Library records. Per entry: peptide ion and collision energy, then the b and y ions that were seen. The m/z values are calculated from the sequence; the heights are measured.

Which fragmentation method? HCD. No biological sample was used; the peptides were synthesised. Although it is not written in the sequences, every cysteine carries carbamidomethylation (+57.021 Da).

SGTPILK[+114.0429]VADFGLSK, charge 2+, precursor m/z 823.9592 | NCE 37
1) 1401.810  130 y12+
2) 1304.757  160 y11+
3) 1191.673  609 y10+
4) 1078.589  679 y9+
5) 836.451  869 y8+
6) 811.467  60 b7+
7) 737.383  879 y7+
8) 701.409  160 y12++
9) 666.346  350 y6+
10) 596.340  110 y10++
11) 551.319  999 y5+
12) 539.798  80 y9++
13) 456.245  170 b5+
14) 404.250  320 y4+
15) 347.229  140 y3+
16) 343.161  110 b4+
17) 246.108  200 b3+
18) 234.145  719 y2+
19) 147.113  240 y1+
20) 145.061  130 b2+

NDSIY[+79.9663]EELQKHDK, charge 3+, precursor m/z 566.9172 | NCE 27
1) 1269.551  30 y9+
2) 1026.521  20 y8+
3) 897.479  30 y7+
4) 792.851  340 y12++
5) 776.819  20 b12++
6) 768.436  30 y6+
7) 735.337  999 y11++
8) 691.821  460 y10++
9) 655.352  50 y5+
10) 635.279  769 y9++
11) 527.294  50 y4+
12) 513.764  50 y8++
13) 449.243  30 y7++
14) 399.199  60 y3+
15) 384.722  20 y6++
16) 328.180  10 y5++
17) 317.109  50 b3+
18) 262.140  40 y2+
19) 230.077  270 b2+
20) 147.113  40 y1+

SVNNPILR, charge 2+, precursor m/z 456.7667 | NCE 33
1) 738.414  20 b7+
2) 726.426  999 y6+
3) 625.330  10 b6+
4) 612.383  250 y5+
5) 498.340  659 y4+
6) 415.194  20 b4+
7) 401.287  70 y3+
8) 301.151  50 b3+
9) 288.203  110 y2+
10) 249.674  50 y4++
11) 187.108  200 b2+
12) 175.119  350 y1+